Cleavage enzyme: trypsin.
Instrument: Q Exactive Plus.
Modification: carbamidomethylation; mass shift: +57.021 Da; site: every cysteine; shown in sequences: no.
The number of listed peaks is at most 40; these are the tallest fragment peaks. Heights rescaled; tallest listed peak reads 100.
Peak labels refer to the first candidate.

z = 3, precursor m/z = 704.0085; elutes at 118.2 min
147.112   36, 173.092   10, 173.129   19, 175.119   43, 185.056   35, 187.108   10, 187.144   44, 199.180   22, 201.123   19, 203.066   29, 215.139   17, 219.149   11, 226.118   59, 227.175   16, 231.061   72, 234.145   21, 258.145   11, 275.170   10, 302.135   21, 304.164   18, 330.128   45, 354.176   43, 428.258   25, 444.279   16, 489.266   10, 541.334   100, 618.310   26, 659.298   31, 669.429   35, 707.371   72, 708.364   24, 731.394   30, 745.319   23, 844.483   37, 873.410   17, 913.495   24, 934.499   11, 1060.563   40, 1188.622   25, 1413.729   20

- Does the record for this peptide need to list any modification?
  No, none.

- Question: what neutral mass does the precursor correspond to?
  First m/z − 1.00728, then × 3: 2109.004 Da.

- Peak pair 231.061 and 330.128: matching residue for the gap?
  Observed 99.067, residue mass 99.068, matched to valine (V).

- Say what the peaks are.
  m/z 147.112: y1
m/z 234.145: y2
m/z 444.279: y4
m/z 541.334: y5
m/z 669.429: y6
m/z 913.495: y8
m/z 1060.563: y9
m/z 1188.622: y10
m/z 1413.729: y12
m/z 707.371: y12²⁺
m/z 231.061: b2
m/z 330.128: b3
m/z 203.066: a2
m/z 302.135: a3
m/z 173.129: internal LS-CO
m/z 201.123: internal LS
m/z 226.118: internal PQ
m/z 304.164: internal VFG
m/z 354.176: internal PQQ

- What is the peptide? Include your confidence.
  DDVFGYPQQFEDKPPLSK
Confidence: very strong

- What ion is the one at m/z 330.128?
  m/z 330.128 is identified as b3, representing the first 3 residues (DDV), charge 1+.

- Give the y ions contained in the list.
  y1, y2, y4, y5, y6, y8, y9, y10 and y12.

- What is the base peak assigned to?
  The ion y5 accounts for m/z 541.334: the last 5 residues (PPLSK), charge 1+.